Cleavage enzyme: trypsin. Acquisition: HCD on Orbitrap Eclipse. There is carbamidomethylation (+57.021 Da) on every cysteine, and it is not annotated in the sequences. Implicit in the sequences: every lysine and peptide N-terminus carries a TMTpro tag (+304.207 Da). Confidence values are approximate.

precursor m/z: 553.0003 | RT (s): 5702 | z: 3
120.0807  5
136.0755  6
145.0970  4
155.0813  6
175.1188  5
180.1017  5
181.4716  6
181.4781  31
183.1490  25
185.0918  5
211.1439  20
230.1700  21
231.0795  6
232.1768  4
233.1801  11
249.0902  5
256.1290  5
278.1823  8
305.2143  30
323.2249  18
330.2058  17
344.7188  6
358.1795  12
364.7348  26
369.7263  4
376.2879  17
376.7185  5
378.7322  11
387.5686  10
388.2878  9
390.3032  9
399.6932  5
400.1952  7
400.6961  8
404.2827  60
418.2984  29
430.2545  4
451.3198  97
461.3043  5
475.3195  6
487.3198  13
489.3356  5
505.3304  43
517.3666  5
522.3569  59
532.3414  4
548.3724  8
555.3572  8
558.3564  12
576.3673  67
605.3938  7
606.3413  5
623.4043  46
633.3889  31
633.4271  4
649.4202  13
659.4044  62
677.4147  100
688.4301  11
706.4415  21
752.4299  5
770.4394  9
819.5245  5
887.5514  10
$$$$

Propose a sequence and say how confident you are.
VTATPLM(+15.99)TAK
Est. probability: 99%
Not ruled out: nothing close

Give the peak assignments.
mz,ion
677.41,b4
451.32,y1
576.37,b3
659.40,b4-H2O
404.28,b1
522.36,y2
623.40,y3
505.33,b2
305.21,whole tag
183.15,int. PL-CO
706.44,y4-CH4SO
211.14,int. PL
376.29,a1
487.32,b2-H2O
649.42,a4
358.18,int. PLM(+15.99)
558.36,b3-H2O
887.55,b6
770.44,y4
548.37,a3
605.39,y3-H2O
231.08,int. M(+15.99)T-H2O
249.09,int. M(+15.99)T
752.43,y4-H2O
376.72,y4-H2O^2+
819.52,y5-CH4SO

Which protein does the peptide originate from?
Pre-rRNA-processing protein TSR2 homolog (Tsr2, Q8C8T8, Mus musculus), residues 122 to 131.

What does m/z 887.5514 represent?
You are looking at b6 at m/z 887.5514, which corresponds to the first 6 residues (VTATPL), charge 1+.

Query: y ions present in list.
y1, y2, y3 and y4.